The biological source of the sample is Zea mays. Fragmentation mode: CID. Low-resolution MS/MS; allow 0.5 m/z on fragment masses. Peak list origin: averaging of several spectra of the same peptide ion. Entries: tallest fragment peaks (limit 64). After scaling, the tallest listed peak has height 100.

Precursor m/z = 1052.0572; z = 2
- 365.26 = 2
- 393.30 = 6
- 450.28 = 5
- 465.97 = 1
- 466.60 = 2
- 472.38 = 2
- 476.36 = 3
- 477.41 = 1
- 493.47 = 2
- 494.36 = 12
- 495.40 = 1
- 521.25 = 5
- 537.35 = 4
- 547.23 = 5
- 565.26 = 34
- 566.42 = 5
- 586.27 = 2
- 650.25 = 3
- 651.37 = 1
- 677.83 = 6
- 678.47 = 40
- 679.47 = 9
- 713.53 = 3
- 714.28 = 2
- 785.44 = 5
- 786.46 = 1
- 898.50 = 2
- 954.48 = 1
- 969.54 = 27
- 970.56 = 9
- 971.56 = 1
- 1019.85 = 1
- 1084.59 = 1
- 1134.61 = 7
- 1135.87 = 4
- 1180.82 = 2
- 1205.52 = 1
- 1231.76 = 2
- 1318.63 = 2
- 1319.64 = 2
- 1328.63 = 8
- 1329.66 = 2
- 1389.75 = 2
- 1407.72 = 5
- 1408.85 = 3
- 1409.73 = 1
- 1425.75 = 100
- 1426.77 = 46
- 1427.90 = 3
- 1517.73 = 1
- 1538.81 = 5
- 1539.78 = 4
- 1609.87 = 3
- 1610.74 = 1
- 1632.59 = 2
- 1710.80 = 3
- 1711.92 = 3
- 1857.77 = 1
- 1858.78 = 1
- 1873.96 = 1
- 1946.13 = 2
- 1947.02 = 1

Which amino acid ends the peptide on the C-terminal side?
R, arginine.

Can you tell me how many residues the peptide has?
17 residues in total.

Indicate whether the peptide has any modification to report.
Yes (a TMT 6/10/11-plex tag on the N-terminus).

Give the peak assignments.
785.44 is y7; 969.54 is y9; 1328.63 is y12; 1425.75 is y13; 713.53 is y13^2; 1538.81 is y14; 1609.87 is y15; 393.30 is b1; 494.36 is b2; 565.26 is b3; 678.47 is b4; 1134.61 is b8; 1318.63 is b10; 1389.75 is b11; 1407.72 is y13-H2O; 476.36 is b2-H2O; 547.23 is b3-H2O; 1711.92 is b14-NH3; 365.26 is a1; 537.35 is a3; 495.40 is b2 iso1; 566.42 is b3 iso1; 679.47 is b4 iso1; 786.46 is y7 iso1; 970.56 is y9 iso1; 1319.64 is b10 iso1; 1329.66 is y12 iso1; 1408.85 is y13-H2O iso1; 1426.77 is y13 iso1; 1539.78 is y14 iso1; 1610.74 is y15 iso1

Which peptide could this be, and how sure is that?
{"(+229.16)-YTALPPFDAIAQNPEAR": 0.99}

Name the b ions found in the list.
b1, b2, b3, b4, b8, b10 and b11.

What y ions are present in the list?
y7, y9, y12, y13, y14 and y15.